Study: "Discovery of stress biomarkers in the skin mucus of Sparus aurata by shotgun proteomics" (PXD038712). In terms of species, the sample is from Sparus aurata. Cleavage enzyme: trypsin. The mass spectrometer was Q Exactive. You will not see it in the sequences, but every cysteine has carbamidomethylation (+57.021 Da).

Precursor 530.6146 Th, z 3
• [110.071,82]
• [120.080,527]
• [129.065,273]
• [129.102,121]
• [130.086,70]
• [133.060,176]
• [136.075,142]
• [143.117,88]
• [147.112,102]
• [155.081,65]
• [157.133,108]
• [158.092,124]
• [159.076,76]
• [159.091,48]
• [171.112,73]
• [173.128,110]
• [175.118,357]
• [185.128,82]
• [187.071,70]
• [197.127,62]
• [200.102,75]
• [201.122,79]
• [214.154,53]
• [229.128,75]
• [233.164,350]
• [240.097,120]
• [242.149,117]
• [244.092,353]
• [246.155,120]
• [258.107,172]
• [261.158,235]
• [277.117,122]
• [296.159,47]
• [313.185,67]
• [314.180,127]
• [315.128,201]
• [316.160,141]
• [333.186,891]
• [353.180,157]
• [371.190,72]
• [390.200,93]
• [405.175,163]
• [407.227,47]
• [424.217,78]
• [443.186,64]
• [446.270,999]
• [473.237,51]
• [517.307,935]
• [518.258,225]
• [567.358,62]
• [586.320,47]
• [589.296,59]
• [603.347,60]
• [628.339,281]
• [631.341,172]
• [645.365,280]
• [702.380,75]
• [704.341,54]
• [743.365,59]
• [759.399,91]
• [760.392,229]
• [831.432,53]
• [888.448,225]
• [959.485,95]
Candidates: {"LFEQLAGADQAISAR": "secure"}
Mods: none | Chemical formula: C69H112N20O23 | Monoisotopic mass: 1588.8209 Da | Matched intensity: 86% | Bonds covered: 13 of 14 | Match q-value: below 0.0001 | Protein match: Calpain 9 (CAPN9, A0A671TLG5) | Location: 521-535 | Species: Sparus aurata | Precursor neutral mass: 1588.822 Da
Interpreted peaks:
* 120.080 = immonium F
* 129.065 = internal-AG
* 157.133 = internal-LA-CO
* 158.092 = y1-NH3
* 159.076 = internal-SA
* 173.128 = internal-IS-CO
* 175.118 = y1
* 185.128 = internal-LA
* 187.071 = internal-AD
* 200.102 = internal-QA
* 201.122 = internal-IS
* 214.154 = internal-QL-CO
* 229.128 = y2-NH3
* 233.164 = a2
* 240.097 = internal-EQ-H2O
* 242.149 = internal-QL
* 244.092 = internal-DQ
* 246.155 = y2
* 258.107 = internal-EQ
* 261.158 = b2
* 277.117 = internal-FE
* 313.185 = internal-QLA
* 314.180 = y6-H2O++
* 315.128 = internal-ADQ
* 316.160 = y3-NH3
* 333.186 = y3
* 353.180 = internal-EQL-H2O
* 371.190 = internal-EQL
* 390.200 = b3
* 405.175 = internal-FEQ
* 446.270 = y4
* 517.307 = y5
* 518.258 = b4
* 603.347 = a5
* 628.339 = y6-NH3
* 631.341 = b5
* 645.365 = y6
* 702.380 = b6
* 743.365 = y7-NH3
* 759.399 = b7
* 760.392 = y7
* 831.432 = y8
* 888.448 = y9
* 959.485 = y10